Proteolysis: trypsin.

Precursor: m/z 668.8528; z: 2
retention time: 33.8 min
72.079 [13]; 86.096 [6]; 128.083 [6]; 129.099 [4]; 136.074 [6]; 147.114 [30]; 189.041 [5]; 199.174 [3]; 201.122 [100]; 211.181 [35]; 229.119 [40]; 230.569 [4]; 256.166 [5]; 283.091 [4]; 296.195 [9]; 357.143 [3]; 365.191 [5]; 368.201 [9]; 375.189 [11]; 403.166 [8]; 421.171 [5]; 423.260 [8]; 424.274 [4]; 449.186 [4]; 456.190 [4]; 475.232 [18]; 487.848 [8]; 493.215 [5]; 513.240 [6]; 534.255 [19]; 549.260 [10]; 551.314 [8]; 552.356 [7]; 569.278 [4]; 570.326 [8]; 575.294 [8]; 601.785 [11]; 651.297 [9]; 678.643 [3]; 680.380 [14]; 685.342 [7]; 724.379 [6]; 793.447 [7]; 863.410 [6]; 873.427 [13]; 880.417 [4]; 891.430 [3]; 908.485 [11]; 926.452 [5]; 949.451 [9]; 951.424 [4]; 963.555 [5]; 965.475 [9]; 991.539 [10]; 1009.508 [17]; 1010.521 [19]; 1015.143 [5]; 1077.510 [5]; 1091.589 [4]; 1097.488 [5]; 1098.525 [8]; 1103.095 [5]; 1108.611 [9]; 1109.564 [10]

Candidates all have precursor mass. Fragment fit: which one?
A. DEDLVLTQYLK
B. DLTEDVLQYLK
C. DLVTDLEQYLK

C, i.e. DLVTDLEQYLK. Matched fragment ions of the b and y series: 5 for A, 6 for B and 10 for C.

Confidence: 0.99
What each peak is: Imm-V (72.079), Imm-L/I (86.096), Imm-Y (136.074), y1+ (147.114), a2+ (201.122), b2+ (229.119), EQY-H2O internal (403.166), EQY internal (421.171), y3+ (423.260), LEQY internal (534.255), y4+ (551.314), y5+ (680.380), y6+ (793.447), y7-NH3+ (891.430), y7+ (908.485), y8-H2O+ (991.539), y8+ (1009.508), y8+ isotope (1010.521), b9+ (1077.510), y9-NH3+ (1091.589), y9+ (1108.611)